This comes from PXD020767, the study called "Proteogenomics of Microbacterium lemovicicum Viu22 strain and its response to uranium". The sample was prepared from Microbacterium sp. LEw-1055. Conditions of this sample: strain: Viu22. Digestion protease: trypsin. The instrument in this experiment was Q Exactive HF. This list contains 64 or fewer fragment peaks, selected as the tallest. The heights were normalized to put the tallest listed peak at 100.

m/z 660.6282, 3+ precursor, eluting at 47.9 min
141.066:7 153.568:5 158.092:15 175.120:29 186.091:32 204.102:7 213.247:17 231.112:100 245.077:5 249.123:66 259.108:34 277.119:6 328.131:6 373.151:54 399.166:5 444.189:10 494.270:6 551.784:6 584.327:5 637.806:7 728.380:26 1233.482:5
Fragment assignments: 175.120 y1, 494.270 y9++, 551.784 y10++, 637.806 y12++, 277.119 b2, 158.092 y1-NH3, 584.327 y5-NH3, 728.380 y7-NH3, 259.108 b2-H2O, 373.151 b3-H2O, 444.189 b4-H2O, 249.123 a2, 245.077 int. ED
Interpretation: EFNAEDGDDELGSGVNRR - 90%
PTMs: none
Error: +0.6 ppm
Residues the ladder does not order: E1-F2, N3-D6, G7-D8, E10-R17